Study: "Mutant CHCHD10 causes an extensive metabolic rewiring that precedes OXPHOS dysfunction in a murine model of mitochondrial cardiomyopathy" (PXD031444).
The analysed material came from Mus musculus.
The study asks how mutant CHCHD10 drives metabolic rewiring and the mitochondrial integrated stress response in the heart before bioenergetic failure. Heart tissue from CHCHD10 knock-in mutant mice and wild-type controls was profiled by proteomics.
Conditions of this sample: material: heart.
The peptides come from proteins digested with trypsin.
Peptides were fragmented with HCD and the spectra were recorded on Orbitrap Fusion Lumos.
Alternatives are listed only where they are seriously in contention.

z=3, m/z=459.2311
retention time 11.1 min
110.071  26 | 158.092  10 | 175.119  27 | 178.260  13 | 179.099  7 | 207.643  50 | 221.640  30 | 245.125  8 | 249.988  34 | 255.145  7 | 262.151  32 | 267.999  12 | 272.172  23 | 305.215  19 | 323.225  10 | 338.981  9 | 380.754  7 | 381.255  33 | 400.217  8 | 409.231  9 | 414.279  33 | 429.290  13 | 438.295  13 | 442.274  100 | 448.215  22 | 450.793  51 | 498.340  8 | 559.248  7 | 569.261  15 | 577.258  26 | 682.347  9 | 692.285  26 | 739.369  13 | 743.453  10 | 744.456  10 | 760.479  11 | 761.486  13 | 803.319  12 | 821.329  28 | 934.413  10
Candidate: (tmtpro)-HIEDEGESR - confident
Modified residues: a TMTpro tag on the N-terminus
Molecular formula: C50[13C]7H91N15[15N]2O22
Calculated monoisotopic mass: 1374.6700 Da
Explained intensity: 53%
Protein: Acetyl-CoA carboxylase 2 (Acacb, E9Q4Z2)
Location: 1872-1880
Taxon: Mus musculus
Measured neutral mass: 1374.671 Da
Order taken from the database: G6-E7
Peak identities: 110.071: imm. H | 158.092: y1-17 | 175.119: y1 | 221.640: b1^2 | 245.125: y2-17 | 262.151: y2 | 305.215: intact tag | 400.217: b4^2 | 414.279: a1 | 442.274: b1 | 448.215: y4 | 559.248: y5-18 | 577.258: y5 | 692.285: y6 | 803.319: y7-18 | 821.329: y7 | 934.413: y8